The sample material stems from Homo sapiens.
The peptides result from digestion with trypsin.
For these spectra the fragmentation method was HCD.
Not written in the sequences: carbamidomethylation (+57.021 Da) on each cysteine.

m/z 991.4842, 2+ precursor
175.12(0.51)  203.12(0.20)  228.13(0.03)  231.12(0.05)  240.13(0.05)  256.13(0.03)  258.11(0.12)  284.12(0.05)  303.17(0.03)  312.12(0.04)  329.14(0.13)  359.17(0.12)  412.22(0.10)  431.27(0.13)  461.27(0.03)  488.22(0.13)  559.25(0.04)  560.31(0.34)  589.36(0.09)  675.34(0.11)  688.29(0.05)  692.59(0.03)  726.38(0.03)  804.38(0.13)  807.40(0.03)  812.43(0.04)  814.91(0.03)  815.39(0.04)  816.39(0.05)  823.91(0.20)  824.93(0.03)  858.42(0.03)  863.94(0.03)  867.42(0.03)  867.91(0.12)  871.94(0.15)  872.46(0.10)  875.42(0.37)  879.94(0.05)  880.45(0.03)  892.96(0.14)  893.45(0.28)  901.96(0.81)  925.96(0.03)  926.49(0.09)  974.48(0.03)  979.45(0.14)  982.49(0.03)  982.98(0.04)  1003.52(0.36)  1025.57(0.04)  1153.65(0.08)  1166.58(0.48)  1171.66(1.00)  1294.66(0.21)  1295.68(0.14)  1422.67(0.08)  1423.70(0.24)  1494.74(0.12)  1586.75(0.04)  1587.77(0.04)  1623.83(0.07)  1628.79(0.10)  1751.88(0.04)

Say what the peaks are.
y1: 175.12
y2: 303.17
y3: 431.27
y4: 560.31
y5: 675.34
y6: 804.38
y7: 875.42
y8: 1003.52
y9: 1166.58
y10: 1294.66
y11: 1423.70
y12: 1494.74
y13: 1623.83
y14: 1751.88
y15^2: 925.96
b2: 231.12
b3: 359.17
b4: 488.22
b5: 559.25
b6: 688.29
b7: 816.39
b8: 979.45
b12: 1422.67
y14-18^2: 867.42
y14-17^2: 867.91
a2: 203.12
p-18^2: 982.49
p-17^2: 982.98
int. VQ: 228.13
int. QE: 258.11
int. QEA: 329.14

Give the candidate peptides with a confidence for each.
MVQEAEKYKAEDEKQR (high)

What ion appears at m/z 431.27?
m/z 431.27 is y3: the last 3 residues (KQR), charge 1+.

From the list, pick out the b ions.
b2, b3, b4, b5, b6, b7, b8 and b12.

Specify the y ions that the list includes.
y1, y2, y3, y4, y5, y6, y7, y8, y9, y10, y11, y12, y13, y14 and y15.